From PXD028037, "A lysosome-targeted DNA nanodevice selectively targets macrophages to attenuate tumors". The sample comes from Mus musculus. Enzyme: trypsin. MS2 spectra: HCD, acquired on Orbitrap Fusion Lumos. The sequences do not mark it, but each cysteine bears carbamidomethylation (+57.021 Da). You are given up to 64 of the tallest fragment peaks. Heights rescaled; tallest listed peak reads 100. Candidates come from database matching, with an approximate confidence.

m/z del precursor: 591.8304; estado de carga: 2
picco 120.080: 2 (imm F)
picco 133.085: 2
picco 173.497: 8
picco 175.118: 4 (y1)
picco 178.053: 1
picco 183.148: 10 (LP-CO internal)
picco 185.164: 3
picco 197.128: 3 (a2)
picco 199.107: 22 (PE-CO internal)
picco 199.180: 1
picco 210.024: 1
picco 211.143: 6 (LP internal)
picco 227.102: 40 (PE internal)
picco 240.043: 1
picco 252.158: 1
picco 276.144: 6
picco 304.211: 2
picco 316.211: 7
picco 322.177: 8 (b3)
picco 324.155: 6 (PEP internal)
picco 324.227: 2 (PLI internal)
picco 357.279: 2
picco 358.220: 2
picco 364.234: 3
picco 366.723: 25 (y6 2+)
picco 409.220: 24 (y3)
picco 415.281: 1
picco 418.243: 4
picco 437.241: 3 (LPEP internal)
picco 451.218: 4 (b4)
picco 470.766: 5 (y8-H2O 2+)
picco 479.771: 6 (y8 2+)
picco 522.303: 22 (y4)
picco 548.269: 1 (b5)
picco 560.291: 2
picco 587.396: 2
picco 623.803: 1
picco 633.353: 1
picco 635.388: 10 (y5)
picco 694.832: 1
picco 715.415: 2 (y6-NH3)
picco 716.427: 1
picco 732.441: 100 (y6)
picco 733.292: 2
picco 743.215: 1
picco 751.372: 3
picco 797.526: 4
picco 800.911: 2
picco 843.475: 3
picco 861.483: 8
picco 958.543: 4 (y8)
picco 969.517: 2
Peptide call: (-17.03)-QLPEPLISFR
ID confidence: 0.99
PTMs: cyclisation to pyroglutamate on the N-terminus
Calculated mass: 1181.6445 Da
Backbone bonds with an ion: 7 of 9
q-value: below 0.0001
Taxon: Mus musculus
Neutral mass: 1181.646 Da
Residues the ladder does not order: Q1-L2, S8-F9